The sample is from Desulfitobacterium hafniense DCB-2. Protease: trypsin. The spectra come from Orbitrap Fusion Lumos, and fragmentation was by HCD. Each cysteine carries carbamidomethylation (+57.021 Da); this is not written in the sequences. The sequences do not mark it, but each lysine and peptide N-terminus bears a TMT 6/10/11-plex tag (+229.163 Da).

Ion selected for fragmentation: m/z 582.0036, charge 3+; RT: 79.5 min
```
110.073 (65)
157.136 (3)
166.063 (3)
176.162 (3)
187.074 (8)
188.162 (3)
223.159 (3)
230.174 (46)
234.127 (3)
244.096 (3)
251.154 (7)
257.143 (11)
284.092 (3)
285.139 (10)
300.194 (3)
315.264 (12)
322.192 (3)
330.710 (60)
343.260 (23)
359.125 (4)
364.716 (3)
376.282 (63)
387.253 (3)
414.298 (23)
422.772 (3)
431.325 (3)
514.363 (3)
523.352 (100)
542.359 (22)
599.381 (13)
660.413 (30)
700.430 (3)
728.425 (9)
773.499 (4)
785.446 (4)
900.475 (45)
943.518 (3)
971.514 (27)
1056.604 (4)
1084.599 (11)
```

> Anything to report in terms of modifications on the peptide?
Modifications to report: none.

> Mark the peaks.
110.073  immonium H
187.074  internal-GE
223.159  internal-LH-CO
230.174  intact tag
244.096  internal-GEG
251.154  internal-LH
257.143  internal-HF-CO
285.139  internal-HF
315.264  a1
322.192  internal-ALH
330.710  y3 2+
343.260  b1
359.125  internal-GEGD
376.282  y1
387.253  y4 2+
414.298  b2
422.772  y5 2+
514.363  a3
523.352  y2
542.359  b3
599.381  b4
660.413  y3
700.430  a5
728.425  b5
773.499  y4
785.446  b6
900.475  b7
943.518  a8
971.514  b8
1056.604  a9
1084.599  b9

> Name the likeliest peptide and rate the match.
IAQGEGDALHFK
Confidence: 99%

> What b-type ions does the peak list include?
b1, b2, b3, b4, b5, b6, b7, b8 and b9.

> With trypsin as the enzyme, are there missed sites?
The peptide contains none.

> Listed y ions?
y1, y2, y3, y4 and y5.

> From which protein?
Amino acid permease-associated region (Dhaf_1325, B8G263), residues 386 to 397.